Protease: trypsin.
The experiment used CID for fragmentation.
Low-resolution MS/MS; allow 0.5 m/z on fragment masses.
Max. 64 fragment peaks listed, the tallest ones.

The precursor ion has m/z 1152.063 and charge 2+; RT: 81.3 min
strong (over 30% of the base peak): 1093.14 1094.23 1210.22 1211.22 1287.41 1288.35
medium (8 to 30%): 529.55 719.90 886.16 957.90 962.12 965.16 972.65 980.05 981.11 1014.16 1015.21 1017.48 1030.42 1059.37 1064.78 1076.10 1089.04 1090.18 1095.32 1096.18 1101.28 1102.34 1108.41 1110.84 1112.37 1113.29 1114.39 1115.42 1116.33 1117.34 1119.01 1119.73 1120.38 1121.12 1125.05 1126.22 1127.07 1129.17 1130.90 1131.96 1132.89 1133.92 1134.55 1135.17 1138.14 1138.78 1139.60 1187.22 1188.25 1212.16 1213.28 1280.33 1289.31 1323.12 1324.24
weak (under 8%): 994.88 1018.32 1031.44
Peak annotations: 886.16 is y8 | 1014.16 is y10 +GA | 1210.22 is y12 +PV | 994.88 is y18 2+ | 719.90 is b6 | 980.05 is b8 +M[Oxidation]I | 1093.14 is b9 +L | 962.12 is b8-H2O | 1076.10 is b9-NH3 | 981.11 is b8 isotope | 1015.21 is y10 isotope | 1094.23 is b9 isotope | 1211.22 is y12 isotope
ID: LAMQEFM[Oxidation]ILPVGASSFSEAMK 0.70; else LAM[Oxidation]QEFMILPVGASSFSEAMK 0.20
The peaks do not settle the modification site.
Observed mass: 2302.111 Da